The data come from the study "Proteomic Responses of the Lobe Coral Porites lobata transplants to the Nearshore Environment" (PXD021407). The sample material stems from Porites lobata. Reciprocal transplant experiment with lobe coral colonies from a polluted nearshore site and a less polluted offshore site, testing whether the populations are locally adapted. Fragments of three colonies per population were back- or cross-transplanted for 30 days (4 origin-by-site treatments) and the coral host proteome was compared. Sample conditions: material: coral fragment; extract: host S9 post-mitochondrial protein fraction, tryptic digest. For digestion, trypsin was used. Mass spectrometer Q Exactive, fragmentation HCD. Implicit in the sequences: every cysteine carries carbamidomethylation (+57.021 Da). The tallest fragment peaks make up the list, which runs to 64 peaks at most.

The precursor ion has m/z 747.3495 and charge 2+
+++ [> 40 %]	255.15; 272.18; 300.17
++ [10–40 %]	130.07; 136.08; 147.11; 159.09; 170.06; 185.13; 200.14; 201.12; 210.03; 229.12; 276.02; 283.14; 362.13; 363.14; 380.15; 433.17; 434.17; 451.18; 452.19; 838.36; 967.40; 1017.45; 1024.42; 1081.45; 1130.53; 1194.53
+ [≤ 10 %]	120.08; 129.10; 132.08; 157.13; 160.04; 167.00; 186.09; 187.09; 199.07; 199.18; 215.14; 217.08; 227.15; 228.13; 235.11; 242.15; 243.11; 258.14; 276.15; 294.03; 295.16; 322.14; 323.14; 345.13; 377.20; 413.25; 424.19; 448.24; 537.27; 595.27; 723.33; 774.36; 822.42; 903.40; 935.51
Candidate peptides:
* WLLNEDQM(+15.99)ATEK - very strong
Precursor mass error: -1.6 ppm
Intensity explained: 41%
Neutral mass: 1492.684 Da
Residues whose order the peaks leave open: W1-L2
Peak labels: a2 (272.18), b2 (300.17), W immonium (159.09), y10 (1194.53), y9 (1081.45), y10-CH4SO (1130.53), y8 (967.40), y9-CH4SO (1017.45), y1 (147.11), y7 (838.36), y3 (377.20), y1-H2O (129.10), y6 (723.33), y4 (448.24), y7-CH4SO (774.36), y8-CH4SO (903.40), b3 (413.25), y5 (595.27), y2-H2O (258.14), y2 (276.15)